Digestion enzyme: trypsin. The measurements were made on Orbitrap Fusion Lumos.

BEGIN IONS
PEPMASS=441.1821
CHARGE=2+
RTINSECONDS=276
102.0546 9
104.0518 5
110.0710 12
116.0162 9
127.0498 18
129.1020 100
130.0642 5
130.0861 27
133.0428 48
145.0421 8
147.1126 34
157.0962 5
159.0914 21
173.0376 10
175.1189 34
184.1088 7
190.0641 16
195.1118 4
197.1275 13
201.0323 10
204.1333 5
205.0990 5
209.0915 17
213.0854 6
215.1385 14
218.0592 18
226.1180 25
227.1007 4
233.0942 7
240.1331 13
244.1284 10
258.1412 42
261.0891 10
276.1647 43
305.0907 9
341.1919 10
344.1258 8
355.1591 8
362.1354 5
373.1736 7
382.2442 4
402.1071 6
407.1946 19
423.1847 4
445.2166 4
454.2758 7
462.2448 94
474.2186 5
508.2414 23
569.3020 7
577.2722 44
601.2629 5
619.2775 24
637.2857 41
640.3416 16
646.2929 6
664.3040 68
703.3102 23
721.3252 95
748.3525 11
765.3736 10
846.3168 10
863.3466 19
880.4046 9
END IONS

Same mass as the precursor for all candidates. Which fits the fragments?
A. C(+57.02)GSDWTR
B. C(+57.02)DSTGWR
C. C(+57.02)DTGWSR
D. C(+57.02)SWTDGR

Pick A, C(+57.02)GSDWTR. Compare the matched b and y ions: 8 for A, 2 for B, 2 for C and 2 for D.

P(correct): 0.99
Assigned peaks: 133.04 a1, 159.09 imm(W), 175.12 y1, 190.06 a2, 218.06 b2, 276.16 y2, 305.09 b3, 402.11 b4-18, 445.22 y3-17, 462.24 y3, 577.27 y4, 646.29 y5-18, 664.30 y5, 703.31 y6-18, 721.33 y6